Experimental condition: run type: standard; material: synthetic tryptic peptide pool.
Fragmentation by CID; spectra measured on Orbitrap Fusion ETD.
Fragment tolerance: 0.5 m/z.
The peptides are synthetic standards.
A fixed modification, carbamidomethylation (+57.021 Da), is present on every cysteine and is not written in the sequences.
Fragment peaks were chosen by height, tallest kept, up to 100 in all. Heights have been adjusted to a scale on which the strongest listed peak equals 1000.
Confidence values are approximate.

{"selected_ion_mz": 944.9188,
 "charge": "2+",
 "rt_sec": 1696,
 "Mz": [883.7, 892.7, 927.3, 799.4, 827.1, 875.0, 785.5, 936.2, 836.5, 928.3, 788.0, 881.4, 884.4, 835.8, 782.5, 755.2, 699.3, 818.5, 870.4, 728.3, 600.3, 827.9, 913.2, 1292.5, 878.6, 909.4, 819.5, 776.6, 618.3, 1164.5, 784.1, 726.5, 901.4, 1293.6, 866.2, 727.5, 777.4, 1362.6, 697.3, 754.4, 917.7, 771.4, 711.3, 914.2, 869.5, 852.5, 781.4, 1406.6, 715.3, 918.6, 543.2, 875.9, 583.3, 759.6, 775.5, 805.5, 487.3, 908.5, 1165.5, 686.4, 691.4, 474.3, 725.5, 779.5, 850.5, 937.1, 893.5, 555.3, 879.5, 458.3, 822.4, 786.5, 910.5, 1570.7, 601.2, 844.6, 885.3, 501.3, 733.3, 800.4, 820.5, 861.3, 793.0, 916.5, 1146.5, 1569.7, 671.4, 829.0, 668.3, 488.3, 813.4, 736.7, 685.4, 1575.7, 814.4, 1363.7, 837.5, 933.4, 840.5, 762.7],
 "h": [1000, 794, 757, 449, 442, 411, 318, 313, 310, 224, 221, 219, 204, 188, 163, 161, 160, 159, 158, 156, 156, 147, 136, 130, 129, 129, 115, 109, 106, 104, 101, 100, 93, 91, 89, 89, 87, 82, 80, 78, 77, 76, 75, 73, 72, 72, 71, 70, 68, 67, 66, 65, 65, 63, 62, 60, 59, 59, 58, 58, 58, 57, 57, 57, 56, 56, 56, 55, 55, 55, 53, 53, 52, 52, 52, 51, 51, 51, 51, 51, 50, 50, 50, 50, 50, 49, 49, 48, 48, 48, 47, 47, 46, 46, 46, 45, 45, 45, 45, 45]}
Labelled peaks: 725.5 y6, 1362.6 y12, 788.0 y14 2+, 909.4 y16 2+, 1164.5 b11, 1292.5 b12, 1406.6 b13, 1569.7 b14, 785.5 b14 2+, 892.7 b16 2+, 908.5 y8-NH3, 1146.5 b11-H2O, 685.4 a7, 936.2 parent-H2O 2+, 1165.5 b11 isotope, 1293.6 b12 isotope, 1363.7 y12 isotope, 1570.7 b14 isotope
Hits:
  AQDPDEGHNSIQNYTIS (prob. 99%)
PTMs: none
Backbone bonds with an ion: 8 of 16
Order not shown by the fragments: Q2-D3, P4-D5, E6-I11, T15-I16